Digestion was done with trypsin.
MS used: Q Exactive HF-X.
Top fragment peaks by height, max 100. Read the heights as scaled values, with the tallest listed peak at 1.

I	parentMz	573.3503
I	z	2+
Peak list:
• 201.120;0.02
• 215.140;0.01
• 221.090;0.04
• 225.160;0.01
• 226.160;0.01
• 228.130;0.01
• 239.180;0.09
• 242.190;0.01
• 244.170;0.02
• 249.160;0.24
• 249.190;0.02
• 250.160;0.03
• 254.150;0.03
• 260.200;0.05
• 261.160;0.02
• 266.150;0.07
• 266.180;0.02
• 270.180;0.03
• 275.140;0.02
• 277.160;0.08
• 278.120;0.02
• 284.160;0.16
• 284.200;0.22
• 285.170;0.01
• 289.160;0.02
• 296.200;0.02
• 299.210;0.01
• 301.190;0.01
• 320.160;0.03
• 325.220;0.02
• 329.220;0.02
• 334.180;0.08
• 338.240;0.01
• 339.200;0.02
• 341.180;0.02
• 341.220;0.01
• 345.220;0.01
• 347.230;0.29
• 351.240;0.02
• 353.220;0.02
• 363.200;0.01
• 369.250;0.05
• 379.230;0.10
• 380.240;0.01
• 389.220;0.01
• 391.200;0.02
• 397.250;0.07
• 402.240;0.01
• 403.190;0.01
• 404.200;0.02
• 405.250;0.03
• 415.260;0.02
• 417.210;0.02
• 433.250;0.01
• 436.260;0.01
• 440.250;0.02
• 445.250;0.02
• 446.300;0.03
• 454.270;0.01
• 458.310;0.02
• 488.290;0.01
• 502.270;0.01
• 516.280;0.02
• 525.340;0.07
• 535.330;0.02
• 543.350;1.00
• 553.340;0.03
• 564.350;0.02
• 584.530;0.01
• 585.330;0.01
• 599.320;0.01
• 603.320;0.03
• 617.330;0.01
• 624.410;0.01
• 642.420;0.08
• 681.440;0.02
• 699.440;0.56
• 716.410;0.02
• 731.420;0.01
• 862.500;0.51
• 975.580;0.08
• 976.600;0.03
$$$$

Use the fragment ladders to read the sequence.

Neutral precursor mass: 1144.686 Da, from m/z 573.3503 at charge 2+.

y series, read from the C-terminus, starting from water plus a proton (19.018):
y2 260.200: +241.182 = a gap consistent with K + L/I
y3 347.230: +87.030 = S
y4 446.300: +99.070 = V
y5 543.350: +97.050 = P
y6 642.420: +99.070 = V
y7 699.440: +57.020 = G
y8 862.500: +163.060 = Y
y9 975.580: +113.080 = L/I
Step from the last y ion to MH+: 170.11 = a gap consistent with A + V, or G + L/I

Reading, N- to C-terminus: <170.11>LYGVPVS<241.182> (unresolved stretches are given as masses). L is written for L/I.

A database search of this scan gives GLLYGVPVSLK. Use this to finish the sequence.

Gap 170.11 -> GL (170.106)
Gap 241.182 -> LK (241.179)
Peptide mass: 1144.686 Da (calculated).

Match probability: 99%
Peak assignments:
  254.150 int. GVP
  260.200 y2
  266.150 int. PVS-H2O
  284.160 int. PVS
  284.200 b3
  320.160 int. YGV
  329.220 y3-H2O
  341.220 y7-H2O^2
  347.230 y3
  353.220 int. GVPV
  446.300 y4
  488.290 y9^2
  525.340 y5-H2O
  543.350 y5
  564.350 prec-H2O^2
  585.330 b6-H2O
  624.410 y6-H2O
  642.420 y6
  681.440 y7-H2O
  699.440 y7
  862.500 y8
  975.580 y9